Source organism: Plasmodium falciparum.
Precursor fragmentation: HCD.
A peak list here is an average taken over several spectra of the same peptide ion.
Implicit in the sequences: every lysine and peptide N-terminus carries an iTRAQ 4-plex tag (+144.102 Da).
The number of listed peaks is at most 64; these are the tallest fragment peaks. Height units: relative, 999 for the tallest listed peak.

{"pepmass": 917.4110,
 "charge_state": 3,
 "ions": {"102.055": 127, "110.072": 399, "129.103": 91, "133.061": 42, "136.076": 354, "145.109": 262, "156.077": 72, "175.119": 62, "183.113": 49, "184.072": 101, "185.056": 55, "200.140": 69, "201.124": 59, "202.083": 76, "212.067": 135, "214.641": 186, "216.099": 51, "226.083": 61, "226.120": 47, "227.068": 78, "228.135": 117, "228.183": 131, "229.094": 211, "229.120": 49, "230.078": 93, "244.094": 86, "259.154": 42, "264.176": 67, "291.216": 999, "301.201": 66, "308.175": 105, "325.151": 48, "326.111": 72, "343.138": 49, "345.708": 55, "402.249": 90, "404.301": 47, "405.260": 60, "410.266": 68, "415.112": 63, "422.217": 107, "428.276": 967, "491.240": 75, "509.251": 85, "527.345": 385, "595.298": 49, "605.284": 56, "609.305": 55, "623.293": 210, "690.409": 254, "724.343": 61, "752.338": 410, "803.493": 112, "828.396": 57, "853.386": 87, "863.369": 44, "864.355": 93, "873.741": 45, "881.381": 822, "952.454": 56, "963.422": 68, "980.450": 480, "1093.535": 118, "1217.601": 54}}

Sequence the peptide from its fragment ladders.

The precursor appears at m/z 917.4110 with charge 3+; its neutral mass is 2749.211 Da.

The y ladder begins at 19.018 (water plus a proton) and is read from the C-terminus:
y1 291.216: +272.198 = K(+144.10)
y2 428.276: +137.060 = H
y3 527.345: +99.069 = V
y4 690.409: +163.064 = Y
y5 803.493: +113.084 = L/I
Delta (MH+ - last y): 1946.73 = an unread stretch

b ions read from the N-terminal end; the starting point is a proton (1.007):
b1 308.175: +307.168 = Y with the terminal +144.10
b2 422.217: +114.042 = N
b3 509.251: +87.034 = S
b4 623.293: +114.042 = N
b5 752.338: +129.045 = E
b6 881.381: +129.043 = E
b7 980.450: +99.069 = V
b8 1093.535: +113.085 = L/I

Joining the ladders at b 1093.535 and y 803.493: 854.20 = an unread stretch

Partial sequence: YNSNEEVL<854.20>LYVHK. Mass does not tell L from I, so L stands for either.

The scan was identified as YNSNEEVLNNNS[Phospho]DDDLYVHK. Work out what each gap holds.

Gap 854.20 -> NNNS[Phospho]DDD (854.208)
Its calculated mass is 2749.211 Da, and the precursor gives 2749.211.

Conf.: secure, 99%
What each peak is: [(291.22, "y1"), (428.28, "y2"), (881.38, "b6"), (980.45, "b7"), (752.34, "b5"), (110.07, "imm. H"), (527.35, "y3"), (136.08, "imm. Y"), (145.11, "intact tag"), (690.41, "y4"), (229.09, "int NN"), (623.29, "b4"), (214.64, "y2^2"), (102.06, "imm. E"), (1093.54, "b8"), (228.14, "int LN"), (803.49, "y5"), (422.22, "b2"), (308.18, "b1"), (184.07, "int NS-H2O"), (864.36, "b6-NH3"), (402.25, "y5^2"), (853.39, "a6"), (244.09, "int NE"), (509.25, "b3"), (202.08, "int NS"), (491.24, "b3-H2O"), (200.14, "int LN-CO"), (410.27, "y2-H2O"), (963.42, "b7-NH3"), (264.18, "y3^2"), (226.08, "int NE-H2O"), (724.34, "a5"), (201.12, "int EV-CO"), (605.28, "b4-H2O"), (952.45, "a7"), (345.71, "y4^2"), (609.31, "y9-H3PO4^2"), (1217.60, "y9-H3PO4"), (216.10, "int NE-CO"), (343.14, "int NNN"), (595.30, "a4"), (229.12, "int EV"), (863.37, "b6-H2O")]